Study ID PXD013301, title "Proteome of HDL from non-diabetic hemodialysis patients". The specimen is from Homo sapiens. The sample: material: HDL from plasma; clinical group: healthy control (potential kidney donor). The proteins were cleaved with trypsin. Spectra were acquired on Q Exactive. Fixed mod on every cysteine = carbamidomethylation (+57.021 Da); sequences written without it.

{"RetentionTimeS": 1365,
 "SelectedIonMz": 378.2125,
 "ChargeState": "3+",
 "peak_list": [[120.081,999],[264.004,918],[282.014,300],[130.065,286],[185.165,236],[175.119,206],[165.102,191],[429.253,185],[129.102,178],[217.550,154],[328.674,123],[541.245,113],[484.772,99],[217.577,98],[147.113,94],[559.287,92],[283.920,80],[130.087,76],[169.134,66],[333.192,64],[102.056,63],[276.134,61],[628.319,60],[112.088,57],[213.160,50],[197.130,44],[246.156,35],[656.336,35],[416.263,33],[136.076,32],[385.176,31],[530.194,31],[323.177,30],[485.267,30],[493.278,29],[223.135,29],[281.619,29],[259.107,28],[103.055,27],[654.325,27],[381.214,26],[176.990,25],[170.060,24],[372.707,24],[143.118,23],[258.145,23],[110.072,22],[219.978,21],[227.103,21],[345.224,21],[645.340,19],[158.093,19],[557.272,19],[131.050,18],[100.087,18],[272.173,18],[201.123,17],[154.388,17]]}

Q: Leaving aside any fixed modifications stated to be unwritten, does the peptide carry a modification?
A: No modifications to list.

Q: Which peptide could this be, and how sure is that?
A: FQLVAENRR
P(correct): 99%

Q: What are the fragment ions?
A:
  175.119 y1
  223.135 y3 2+
  645.340 y5
  323.177 y5 2+
  372.707 y6 2+
  429.253 y7 2+
  493.278 y8 2+
  276.134 b2
  158.093 y1-NH3
  557.272 y4-NH3
  628.319 y5-NH3
  484.772 y8-NH3 2+
  259.107 b2-NH3
  102.056 immonium E
  112.088 immonium R-NH3
  120.081 immonium F

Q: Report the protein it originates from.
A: Inter-alpha-trypsin inhibitor heavy chain H2 (ITIH2, P19823), residues 43 to 51.

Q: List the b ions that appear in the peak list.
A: b2.

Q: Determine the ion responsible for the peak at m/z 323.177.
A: The signal at m/z 323.177 is annotated y5 2+: the last 5 residues (AENRR), charge 2+.